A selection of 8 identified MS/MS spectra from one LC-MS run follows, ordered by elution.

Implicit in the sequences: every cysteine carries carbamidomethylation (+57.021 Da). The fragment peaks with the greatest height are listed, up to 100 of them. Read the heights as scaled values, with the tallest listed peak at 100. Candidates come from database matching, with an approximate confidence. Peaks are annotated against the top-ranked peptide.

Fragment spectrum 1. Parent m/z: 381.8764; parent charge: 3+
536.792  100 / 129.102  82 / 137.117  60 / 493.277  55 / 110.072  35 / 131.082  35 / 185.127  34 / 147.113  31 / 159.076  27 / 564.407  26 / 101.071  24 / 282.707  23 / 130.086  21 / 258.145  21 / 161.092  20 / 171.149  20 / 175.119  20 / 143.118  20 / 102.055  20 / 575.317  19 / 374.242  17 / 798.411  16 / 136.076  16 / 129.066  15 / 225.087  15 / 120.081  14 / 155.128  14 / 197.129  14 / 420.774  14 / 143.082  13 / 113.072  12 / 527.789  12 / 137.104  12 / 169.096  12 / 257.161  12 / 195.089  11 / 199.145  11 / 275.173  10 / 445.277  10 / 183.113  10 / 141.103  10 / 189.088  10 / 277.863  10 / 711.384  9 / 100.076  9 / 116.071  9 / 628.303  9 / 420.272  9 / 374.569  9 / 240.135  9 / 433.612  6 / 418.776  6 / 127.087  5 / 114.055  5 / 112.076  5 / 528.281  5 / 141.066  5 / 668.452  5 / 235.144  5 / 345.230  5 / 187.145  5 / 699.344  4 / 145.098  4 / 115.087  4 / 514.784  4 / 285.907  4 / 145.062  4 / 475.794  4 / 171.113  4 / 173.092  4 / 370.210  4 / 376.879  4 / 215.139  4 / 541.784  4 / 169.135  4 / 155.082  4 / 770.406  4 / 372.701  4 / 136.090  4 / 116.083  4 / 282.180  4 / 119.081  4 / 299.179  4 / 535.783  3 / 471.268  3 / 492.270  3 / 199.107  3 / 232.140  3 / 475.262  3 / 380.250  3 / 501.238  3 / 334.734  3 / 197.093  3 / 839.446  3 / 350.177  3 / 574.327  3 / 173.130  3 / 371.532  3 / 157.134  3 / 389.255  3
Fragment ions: 147.113 = y1 +K, 275.173 = y2 +Q, 374.242 = y3 +V, 445.277 = y4 +A, 574.327 = y5 +E, 493.277 = y9(2+), 536.792 = y10(2+) +S, 159.076 = b2 +AS, 699.344 = b7, 350.177 = b7(2+), 129.102 = y1-H2O, 130.086 = y1-NH3, 257.161 = y2-H2O, 258.145 = y2-NH3, 527.789 = y10-H2O(2+), 528.281 = y10-NH3(2+), 141.066 = b2-H2O, 131.082 = a2, 101.071 = immonium Q, 102.055 = immonium E
Putative peptide: ASGRTPEAVQK [99%]
Mods: none | Error: +2.6 ppm | Share of listed intensity explained: 40% | Taxon: Homo sapiens

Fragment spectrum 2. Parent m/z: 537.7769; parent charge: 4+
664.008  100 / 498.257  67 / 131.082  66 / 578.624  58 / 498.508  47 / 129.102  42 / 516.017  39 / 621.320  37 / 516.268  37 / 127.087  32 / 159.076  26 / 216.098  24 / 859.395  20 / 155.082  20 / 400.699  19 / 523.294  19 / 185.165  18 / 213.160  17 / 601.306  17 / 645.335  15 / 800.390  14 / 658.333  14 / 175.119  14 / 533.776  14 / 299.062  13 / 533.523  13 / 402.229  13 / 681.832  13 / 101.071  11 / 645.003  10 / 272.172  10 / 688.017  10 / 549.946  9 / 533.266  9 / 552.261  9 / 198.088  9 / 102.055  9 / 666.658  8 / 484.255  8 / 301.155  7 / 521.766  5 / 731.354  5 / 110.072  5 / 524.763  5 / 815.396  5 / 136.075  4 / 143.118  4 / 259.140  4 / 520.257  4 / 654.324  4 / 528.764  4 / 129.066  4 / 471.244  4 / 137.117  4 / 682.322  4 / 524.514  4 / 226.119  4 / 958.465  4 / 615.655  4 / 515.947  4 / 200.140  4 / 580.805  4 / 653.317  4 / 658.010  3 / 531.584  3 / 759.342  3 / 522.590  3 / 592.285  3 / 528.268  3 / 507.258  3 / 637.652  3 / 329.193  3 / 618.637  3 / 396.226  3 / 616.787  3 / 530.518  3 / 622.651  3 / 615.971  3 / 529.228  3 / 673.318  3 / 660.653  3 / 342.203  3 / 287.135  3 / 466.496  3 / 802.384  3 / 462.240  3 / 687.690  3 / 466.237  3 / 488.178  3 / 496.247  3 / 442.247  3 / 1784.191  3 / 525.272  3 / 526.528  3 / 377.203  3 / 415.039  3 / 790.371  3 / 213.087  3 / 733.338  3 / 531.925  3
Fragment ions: 175.119 = y1 +R, 402.229 = y7(2+), 523.294 = y9(2+) +LE, 580.805 = y10(2+) +D, 645.335 = y11(2+) +E, 578.624 = y16(3+), 621.320 = y17(3+) +K, 645.003 = y18(3+) +A, 664.008 = y19(3+) +G, 498.257 = y19(4+), 687.690 = y20(3+) +A, 516.017 = y20(4+), 159.076 = b2 +SA, 216.098 = b3 +G, 287.135 = b4 +A, 552.261 = b12(2+), 673.318 = b14(2+) +LE, 442.247 = y3-NH3, 815.396 = y15-NH3(2+), 198.088 = b3-H2O, 484.255 = b6-H2O, 131.082 = a2, 259.140 = a4, 533.266 = precursor-H2O(4+), 533.523 = precursor-NH3(4+), 101.071 = immonium Q, 102.055 = immonium E, 498.508 = y19(4+)+i, 516.268 = y20(4+)+i, 533.776 = precursor-NH3(4+)+i
Putative peptide: SAGAKSSGGREDLESSGLQRR [99%]
Mods: none | Error: +4.9 ppm | Share of listed intensity explained: 59% | Taxon: Homo sapiens

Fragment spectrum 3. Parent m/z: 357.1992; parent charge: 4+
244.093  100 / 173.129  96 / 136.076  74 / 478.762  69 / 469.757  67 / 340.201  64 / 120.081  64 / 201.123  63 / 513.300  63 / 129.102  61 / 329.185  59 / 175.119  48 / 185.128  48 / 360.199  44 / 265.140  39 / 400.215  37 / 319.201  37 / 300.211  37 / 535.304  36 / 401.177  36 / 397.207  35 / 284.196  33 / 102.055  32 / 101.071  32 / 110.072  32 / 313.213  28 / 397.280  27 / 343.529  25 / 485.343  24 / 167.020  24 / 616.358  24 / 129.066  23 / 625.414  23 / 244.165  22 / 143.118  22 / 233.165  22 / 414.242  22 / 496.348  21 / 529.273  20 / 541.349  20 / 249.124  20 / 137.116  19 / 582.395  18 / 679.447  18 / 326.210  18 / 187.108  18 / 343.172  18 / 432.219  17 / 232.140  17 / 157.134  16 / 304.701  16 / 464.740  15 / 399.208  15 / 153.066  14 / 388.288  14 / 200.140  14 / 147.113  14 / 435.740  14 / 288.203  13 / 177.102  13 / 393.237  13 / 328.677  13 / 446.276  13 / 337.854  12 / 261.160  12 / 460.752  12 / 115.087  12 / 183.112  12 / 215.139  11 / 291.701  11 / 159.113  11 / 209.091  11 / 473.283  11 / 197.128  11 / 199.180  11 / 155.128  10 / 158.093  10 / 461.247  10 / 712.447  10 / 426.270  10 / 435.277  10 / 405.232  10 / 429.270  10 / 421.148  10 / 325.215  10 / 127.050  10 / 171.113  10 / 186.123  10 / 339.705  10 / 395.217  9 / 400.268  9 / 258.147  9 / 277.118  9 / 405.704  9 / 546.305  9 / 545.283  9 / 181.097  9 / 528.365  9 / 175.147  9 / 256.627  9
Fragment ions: 147.113 = y1 +K, 244.165 = y2 +P, 400.268 = y3 +R, 528.365 = y4 +K, 625.414 = y5 +P, 313.213 = y5(2+), 712.447 = y6 +S, 414.242 = y7(2+) +D, 478.762 = y8(2+) +E, 535.304 = y9(2+) +L, 129.066 = b2 +AG, 244.093 = b3 +D, 129.102 = y1-H2O, 304.701 = y5-NH3(2+), 405.232 = y7-H2O(2+), 469.757 = y8-H2O(2+), 101.071 = a2, 102.055 = immonium E
Putative peptide: AGDLLEDSPKRPK [99%]
Mods: none | Error: +3.7 ppm | Share of listed intensity explained: 24% | Taxon: Homo sapiens

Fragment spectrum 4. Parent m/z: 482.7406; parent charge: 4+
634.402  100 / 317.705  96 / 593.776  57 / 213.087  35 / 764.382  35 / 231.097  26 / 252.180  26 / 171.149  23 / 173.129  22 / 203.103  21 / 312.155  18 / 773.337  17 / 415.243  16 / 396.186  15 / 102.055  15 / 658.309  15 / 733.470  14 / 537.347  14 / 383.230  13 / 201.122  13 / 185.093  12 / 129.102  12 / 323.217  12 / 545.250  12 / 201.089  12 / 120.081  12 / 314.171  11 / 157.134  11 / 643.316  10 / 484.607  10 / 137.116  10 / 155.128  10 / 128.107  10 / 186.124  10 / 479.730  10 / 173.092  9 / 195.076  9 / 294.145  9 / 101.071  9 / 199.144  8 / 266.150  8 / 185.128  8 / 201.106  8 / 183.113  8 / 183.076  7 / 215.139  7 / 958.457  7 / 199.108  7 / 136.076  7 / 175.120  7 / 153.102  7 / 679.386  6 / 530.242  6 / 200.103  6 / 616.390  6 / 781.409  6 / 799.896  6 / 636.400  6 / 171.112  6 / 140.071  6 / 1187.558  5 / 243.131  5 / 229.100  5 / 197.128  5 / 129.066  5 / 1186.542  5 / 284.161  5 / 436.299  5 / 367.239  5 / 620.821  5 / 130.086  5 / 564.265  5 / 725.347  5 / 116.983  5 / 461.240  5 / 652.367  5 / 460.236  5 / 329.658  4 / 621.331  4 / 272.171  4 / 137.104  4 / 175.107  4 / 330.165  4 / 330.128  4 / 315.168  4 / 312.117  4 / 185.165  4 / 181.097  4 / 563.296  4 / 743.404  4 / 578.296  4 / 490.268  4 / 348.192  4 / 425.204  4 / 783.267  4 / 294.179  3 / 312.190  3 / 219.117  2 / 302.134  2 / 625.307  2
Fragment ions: 175.120 = y1 +R, 658.309 = y5, 329.658 = y5(2+), 773.337 = y6 +N[+0.9840], 958.457 = y8 +GK, 479.730 = y8(2+), 545.250 = y9(2+) +M, 1186.542 = y10 +P, 593.776 = y10(2+), 396.186 = y10(3+), 643.316 = y11(2+) +V, 764.382 = y13(2+) +EI, 799.896 = y14(2+) +A, 201.122 = b2 +VT, 330.165 = b3 +E, 530.242 = b5 +AE, 183.113 = b2-H2O, 312.155 = b3-H2O, 173.129 = a2, 302.134 = int TEA, 312.117 = int EAE-H2O, 314.171 = int AEI, 330.128 = int EAE, 102.055 = immonium E
Putative peptide: VTEAEIVPMGKN[+0.9840]SHCVR [99%]
Mods: deamidation on N12 | Error: +2.1 ppm | Share of listed intensity explained: 28% | Taxon: Homo sapiens

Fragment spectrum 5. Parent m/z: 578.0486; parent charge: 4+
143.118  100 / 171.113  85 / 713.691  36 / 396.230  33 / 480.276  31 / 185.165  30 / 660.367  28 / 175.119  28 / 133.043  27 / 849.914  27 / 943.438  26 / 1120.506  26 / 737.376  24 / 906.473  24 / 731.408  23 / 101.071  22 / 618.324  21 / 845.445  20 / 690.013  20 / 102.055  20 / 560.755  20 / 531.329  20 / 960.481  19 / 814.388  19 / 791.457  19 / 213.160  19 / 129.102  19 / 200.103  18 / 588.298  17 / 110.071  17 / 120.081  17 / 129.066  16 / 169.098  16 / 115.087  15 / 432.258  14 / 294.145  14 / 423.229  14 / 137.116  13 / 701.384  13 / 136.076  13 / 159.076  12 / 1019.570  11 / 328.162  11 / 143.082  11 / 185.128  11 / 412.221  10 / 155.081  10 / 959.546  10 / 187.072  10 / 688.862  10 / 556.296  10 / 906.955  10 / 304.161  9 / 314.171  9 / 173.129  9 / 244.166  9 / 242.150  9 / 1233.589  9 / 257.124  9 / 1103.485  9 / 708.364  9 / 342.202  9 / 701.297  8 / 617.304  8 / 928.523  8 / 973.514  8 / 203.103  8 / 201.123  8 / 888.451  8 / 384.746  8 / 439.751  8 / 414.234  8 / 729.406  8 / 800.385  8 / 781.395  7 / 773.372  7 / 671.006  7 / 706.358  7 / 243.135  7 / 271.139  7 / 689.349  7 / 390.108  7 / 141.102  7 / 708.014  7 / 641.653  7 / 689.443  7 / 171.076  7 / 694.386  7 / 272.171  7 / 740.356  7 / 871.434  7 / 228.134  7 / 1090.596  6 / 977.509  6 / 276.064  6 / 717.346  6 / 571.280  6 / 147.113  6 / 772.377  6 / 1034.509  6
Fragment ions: 175.119 = y1 +R, 304.161 = y2 +E, 432.258 = y3 +K, 531.329 = y4 +V, 660.367 = y5 +E, 731.408 = y6 +A, 845.445 = y7 +N, 423.229 = y7(2+), 960.481 = y8 +D, 1120.506 = y9 +C, 560.755 = y9(2+), 1233.589 = y10 +L, 617.304 = y10(2+), 717.346 = y12(2+) +SL, 781.395 = y13(2+) +Q, 849.914 = y14(2+) +H, 671.006 = y17(3+) +AQI, 1034.509 = y18(2+) +G, 690.013 = y18(3+), 713.691 = y19(3+) +A, 737.376 = y20(3+) +A, 171.113 = b2 +VA, 242.150 = b3 +A, 943.438 = y8-NH3, 1103.485 = y9-NH3, 772.377 = y13-H2O(2+), 143.118 = a2, 115.087 = int AA-CO, 129.066 = int AG, 143.082 = int AA, 173.129 = int SL-CO, 200.103 = int AQ, 201.123 = int SL, 257.124 = int GAQ, 271.139 = int AAGA, 276.064 = int CD, 328.162 = int AGAQ, 390.108 = int CDN, 101.071 = immonium Q, 102.055 = immonium E, 110.071 = immonium H, 133.043 = immonium C(cam)
Putative peptide: VAAGAQIHQSLLCDNAEVKER [99%]
Mods: only the fixed ones | Error: +2.6 ppm | Share of listed intensity explained: 55% | Taxon: Homo sapiens

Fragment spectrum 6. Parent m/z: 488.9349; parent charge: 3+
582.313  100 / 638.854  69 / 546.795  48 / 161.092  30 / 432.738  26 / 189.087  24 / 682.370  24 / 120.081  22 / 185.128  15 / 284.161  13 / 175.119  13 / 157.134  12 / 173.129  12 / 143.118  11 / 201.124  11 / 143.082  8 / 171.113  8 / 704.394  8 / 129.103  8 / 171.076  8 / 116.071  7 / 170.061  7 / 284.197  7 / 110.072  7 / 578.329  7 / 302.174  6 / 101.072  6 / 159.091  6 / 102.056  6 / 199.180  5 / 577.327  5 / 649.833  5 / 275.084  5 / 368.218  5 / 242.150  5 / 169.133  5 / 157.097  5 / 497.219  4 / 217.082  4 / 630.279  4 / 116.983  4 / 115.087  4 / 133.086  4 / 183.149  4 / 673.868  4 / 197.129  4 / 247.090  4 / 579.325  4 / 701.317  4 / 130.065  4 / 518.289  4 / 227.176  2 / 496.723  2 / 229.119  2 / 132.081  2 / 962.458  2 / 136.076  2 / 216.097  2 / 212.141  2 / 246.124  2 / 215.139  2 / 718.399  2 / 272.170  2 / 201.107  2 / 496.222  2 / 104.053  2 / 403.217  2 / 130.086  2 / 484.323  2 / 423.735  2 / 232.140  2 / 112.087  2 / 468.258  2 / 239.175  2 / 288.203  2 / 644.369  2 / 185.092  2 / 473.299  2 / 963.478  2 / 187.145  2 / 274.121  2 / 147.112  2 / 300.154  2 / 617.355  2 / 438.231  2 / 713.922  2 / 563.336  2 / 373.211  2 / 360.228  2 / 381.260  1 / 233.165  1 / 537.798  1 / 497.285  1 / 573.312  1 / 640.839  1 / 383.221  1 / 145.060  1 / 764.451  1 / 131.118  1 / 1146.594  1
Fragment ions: 175.119 = y1 +R, 232.140 = y2 +G, 368.218 = y6(2+), 432.738 = y7(2+) +E, 546.795 = y9(2+) +LD, 582.313 = y10(2+) +A, 638.854 = y11(2+) +L, 682.370 = y12(2+) +S, 189.087 = b2 +TS, 302.174 = b3 +L, 373.211 = b4 +A, 518.289 = y4-NH3, 718.399 = y6-NH3, 423.735 = y7-H2O(2+), 1146.594 = y10-NH3, 573.312 = y10-H2O(2+), 171.076 = b2-H2O, 284.161 = b3-H2O, 161.092 = a2, 157.134 = int LA-CO, 173.129 = int SL-CO, 185.128 = int LA, 201.124 = int SL, 217.082 = int ES, 229.119 = int LD, 300.154 = int ALD, 102.056 = immonium E, 112.087 = immonium R-NH3, 120.081 = immonium F
Putative peptide: TSLALDESLFRGR [99%]
Mods: none | Error: +6.6 ppm | Share of listed intensity explained: 66% | Taxon: Homo sapiens

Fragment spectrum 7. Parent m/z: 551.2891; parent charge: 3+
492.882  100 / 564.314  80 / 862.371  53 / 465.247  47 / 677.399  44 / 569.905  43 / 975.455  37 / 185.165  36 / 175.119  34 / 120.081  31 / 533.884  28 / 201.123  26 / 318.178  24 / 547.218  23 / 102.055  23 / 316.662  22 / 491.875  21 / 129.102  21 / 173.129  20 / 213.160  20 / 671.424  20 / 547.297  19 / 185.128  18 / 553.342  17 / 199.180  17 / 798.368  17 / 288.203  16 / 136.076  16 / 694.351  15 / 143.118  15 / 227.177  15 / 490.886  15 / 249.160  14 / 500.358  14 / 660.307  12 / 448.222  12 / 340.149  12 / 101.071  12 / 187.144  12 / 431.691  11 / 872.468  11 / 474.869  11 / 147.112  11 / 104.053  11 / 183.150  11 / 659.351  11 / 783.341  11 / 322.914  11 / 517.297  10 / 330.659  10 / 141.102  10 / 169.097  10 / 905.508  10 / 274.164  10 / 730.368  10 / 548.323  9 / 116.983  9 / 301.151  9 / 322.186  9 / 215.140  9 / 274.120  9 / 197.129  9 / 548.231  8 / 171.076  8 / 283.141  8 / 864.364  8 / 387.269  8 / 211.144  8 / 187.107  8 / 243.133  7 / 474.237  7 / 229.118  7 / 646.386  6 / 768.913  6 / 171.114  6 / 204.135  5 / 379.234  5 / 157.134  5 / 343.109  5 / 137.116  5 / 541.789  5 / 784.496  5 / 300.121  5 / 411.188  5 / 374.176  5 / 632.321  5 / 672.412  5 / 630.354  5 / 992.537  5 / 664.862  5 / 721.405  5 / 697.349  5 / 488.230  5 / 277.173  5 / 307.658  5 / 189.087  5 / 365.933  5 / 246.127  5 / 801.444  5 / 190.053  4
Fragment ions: 147.112 = y1 +K, 204.135 = y2 +G, 318.178 = y3 +N, 465.247 = y4 +F, 564.314 = y5 +V, 677.399 = y6 +I, 905.508 = y8 +DL, 992.537 = y9 +S, 274.120 = b5(2+), 660.307 = b6 +L, 330.659 = b6(2+), 374.176 = b7(2+) +S, 862.371 = b8 +D, 431.691 = b8(2+), 975.455 = b9 +L, 488.230 = b9(2+), 129.102 = y1-H2O, 187.107 = y2-NH3, 301.151 = y3-NH3, 448.222 = y4-NH3, 547.297 = y5-NH3, 798.368 = b8-CH4SO, 632.321 = a6, 102.055 = immonium E, 104.053 = immonium M, 120.081 = immonium F
Putative peptide: GRGM[+15.9949]ELSDLIVFNGK [99%]
Mods: oxidation on M4 | Error: +3.3 ppm | Share of listed intensity explained: 36% | Taxon: Homo sapiens

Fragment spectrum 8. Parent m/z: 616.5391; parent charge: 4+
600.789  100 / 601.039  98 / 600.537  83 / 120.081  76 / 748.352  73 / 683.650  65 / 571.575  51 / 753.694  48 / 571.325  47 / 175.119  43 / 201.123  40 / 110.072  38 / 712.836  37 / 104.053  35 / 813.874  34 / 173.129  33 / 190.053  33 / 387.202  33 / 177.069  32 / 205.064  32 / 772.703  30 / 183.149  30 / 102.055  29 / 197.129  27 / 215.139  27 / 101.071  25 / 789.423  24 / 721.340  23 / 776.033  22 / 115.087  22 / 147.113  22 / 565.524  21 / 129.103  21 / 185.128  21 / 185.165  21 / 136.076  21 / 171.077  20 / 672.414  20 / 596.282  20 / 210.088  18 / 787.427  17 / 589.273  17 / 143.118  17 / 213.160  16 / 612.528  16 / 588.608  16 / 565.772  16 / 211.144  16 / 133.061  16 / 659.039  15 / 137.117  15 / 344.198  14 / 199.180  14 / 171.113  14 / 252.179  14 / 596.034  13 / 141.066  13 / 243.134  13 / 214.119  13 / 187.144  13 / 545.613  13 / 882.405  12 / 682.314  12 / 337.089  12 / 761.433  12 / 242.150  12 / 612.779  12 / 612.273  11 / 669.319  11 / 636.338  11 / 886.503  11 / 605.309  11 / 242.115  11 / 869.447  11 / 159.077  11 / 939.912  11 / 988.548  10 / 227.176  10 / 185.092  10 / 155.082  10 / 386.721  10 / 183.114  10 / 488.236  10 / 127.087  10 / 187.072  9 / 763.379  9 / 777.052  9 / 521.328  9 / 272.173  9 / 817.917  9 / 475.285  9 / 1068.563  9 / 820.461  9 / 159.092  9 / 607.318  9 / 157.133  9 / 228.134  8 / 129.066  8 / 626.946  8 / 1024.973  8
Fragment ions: 175.119 = y1 +R, 669.319 = y11(2+), 712.836 = y12(2+) +S, 748.352 = y13(2+) +A, 813.874 = y14(2+) +M, 882.405 = y15(2+) +H, 588.608 = y15(3+), 939.912 = y16(2+) +D, 626.946 = y16(3+), 1024.973 = y18(2+) +GL, 683.650 = y18(3+), 753.694 = y20(3+) +PL, 565.524 = y20(4+), 772.703 = y21(3+) +G, 205.064 = b2 +M[+15.9949]G, 141.066 = b2-CH4SO, 636.338 = b7-CH4SO, 177.069 = a2, 600.537 = precursor-CH4SO(4+), 101.071 = immonium Q, 102.055 = immonium E, 104.053 = immonium M, 110.072 = immonium H, 565.772 = y20(4+)+i, 600.789 = precursor-CH4SO(4+)+i, 601.039 = precursor-CH4SO(4+)+2i
Putative peptide: M[+15.9949]GPLGLDHMASSIERMGQTMER [99%]
Mods: oxidation on M1 | Error: +4.0 ppm | Share of listed intensity explained: 42% | Taxon: Homo sapiens

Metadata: This sample is of Homo sapiens origin. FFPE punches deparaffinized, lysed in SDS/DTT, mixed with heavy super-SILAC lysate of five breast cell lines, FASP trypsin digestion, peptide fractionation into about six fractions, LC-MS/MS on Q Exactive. Conditions of this sample: material: breast tumour tissue (FFPE) spiked with super-SILAC mix. Proteolysis: trypsin. Fragmentation = HCD.